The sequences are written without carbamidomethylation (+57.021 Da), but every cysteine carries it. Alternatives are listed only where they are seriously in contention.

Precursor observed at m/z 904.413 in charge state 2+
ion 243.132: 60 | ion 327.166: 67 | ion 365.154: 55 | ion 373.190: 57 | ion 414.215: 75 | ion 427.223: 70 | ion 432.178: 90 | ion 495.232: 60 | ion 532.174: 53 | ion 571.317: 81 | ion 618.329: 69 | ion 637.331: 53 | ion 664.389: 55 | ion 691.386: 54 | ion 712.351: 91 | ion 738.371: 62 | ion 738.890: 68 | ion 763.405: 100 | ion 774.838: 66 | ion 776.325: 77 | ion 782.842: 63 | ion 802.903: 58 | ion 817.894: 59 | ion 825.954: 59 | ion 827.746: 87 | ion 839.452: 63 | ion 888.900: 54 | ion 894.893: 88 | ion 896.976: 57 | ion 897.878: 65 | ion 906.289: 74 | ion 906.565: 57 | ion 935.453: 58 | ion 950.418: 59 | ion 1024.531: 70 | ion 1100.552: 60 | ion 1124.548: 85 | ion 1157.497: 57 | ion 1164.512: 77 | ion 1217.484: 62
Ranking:
1) IMQVVCEATQCPDTR (confidence 25%)
2) something unlisted (confidence 75%)
Precursor neutral mass: 1806.811 Da
Fragment matches: 373.190 b3 | 571.317 b5 | 776.325 y6

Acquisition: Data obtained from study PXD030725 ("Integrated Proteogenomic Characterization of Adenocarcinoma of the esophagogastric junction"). The sample analysed here came from Homo sapiens. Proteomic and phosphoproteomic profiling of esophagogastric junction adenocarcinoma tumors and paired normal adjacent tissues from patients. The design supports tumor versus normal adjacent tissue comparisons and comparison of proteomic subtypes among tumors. Experimental condition: material: esophagogastric junction tissue. The proteins were cleaved with trypsin. Instrument | autoflex.